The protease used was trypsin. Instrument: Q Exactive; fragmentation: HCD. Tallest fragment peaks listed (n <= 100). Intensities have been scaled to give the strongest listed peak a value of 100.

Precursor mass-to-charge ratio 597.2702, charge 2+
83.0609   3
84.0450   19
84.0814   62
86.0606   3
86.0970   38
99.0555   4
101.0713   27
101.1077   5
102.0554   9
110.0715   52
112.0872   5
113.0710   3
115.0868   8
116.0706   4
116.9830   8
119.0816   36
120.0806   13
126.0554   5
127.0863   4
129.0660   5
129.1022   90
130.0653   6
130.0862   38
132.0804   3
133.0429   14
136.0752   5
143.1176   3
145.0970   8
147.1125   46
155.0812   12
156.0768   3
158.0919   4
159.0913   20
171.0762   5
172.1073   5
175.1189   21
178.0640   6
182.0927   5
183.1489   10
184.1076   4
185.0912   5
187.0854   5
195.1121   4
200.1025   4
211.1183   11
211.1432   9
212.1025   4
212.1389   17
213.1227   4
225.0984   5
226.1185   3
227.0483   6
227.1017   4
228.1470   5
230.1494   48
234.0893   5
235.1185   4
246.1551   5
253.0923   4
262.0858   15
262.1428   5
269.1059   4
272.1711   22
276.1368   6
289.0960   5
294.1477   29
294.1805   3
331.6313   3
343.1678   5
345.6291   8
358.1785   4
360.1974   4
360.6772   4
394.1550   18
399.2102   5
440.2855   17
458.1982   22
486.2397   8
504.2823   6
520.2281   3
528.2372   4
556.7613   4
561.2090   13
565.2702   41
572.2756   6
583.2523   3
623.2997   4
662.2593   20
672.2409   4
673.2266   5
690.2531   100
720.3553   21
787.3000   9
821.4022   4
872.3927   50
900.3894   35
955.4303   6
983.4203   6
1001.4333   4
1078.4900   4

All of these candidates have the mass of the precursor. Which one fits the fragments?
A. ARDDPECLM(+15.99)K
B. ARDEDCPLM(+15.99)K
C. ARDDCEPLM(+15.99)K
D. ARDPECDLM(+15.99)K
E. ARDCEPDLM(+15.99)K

Result: C, ARDDCEPLM(+15.99)K. For the b and y ions, the match counts are 8 for A, 10 for B, 12 for C, 7 for D and 7 for E.

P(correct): 0.99
Identified fragments: y(1) 147.1125 | y(2) 294.1477 | y(4) 504.2823 | b(2) 228.1470 | b(3) 343.1678 | b(4) 458.1982 | b(5) 561.2090 | b(6) 690.2531 | b(6)++ 345.6291 | b(7) 787.3000 | b(7)++ 394.1550 | b(8) 900.3894 | y(1)-H2O 129.1022 | y(1)-NH3 130.0862 | y(2)-CH4SO 230.1494 | y(2)-H2O 276.1368 | y(4)-CH4SO 440.2855 | b(2)-NH3 211.1183 | b(6)-H2O 672.2409 | b(6)-NH3 673.2266 | b(9)-CH4SO 983.4203 | a(6) 662.2593 | a(8) 872.3927 | precursor-CH4SO++ 565.2702 | int PLM(+15.99) 358.1785 | immonium E-H2O 84.0450 | immonium K-NH3 84.0814 | immonium L/I 86.0970 | immonium K 101.1077 | immonium E 102.0554 | immonium R-NH3 112.0872